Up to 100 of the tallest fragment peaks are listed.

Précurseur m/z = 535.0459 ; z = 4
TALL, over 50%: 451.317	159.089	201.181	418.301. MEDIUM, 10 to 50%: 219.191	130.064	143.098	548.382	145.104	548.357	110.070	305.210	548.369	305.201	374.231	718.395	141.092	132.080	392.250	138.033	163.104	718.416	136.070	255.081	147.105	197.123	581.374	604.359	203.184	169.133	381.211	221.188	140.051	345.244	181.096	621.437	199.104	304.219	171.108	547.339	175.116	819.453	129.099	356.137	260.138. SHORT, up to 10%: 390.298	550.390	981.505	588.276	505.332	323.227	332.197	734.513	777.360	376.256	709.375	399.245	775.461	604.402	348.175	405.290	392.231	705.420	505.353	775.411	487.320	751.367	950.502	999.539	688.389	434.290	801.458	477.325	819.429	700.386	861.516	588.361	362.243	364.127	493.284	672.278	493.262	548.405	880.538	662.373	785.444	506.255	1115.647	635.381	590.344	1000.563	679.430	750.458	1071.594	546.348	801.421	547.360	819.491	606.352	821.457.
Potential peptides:
1. (+304.21)-LEGNTPTVTWADPK(+304.21) [very high]
Modifications: an iTRAQ 8-plex tag on the N-terminus and an iTRAQ 8-plex tag on K14
Chemical formula: C82[13C]14H153N23[15N]2O29
Theoretical neutral mass: 2136.1676 Da
Precursor mass error: -6.1 ppm
Peak assignments:
451.32,y_1 +K(+304.21)
548.37,y_2 +P
332.20,y_3(2+) +D
418.30,b_1 +(+304.21)-L
547.34,b_2 +E
604.36,b_3 +G
718.40,b_4 +N
819.45,b_5 +T
434.29,y_1-NH3
700.39,b_4-H2O
999.54,b_7-H2O
390.30,a_1
159.09,imm W
305.21,whole tag

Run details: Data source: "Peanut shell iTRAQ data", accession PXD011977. Sample source (organism): Arachis hypogaea. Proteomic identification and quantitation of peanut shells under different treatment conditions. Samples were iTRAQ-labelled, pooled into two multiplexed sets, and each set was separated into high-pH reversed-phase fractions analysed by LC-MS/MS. Recorded for this sample: run type: fraction series; material: shell; extract: high-pH reversed-phase peptide fraction; itraq channels: mixed treatment conditions. Enzyme used for proteolysis: trypsin. The measurements were made on TripleTOF 5600.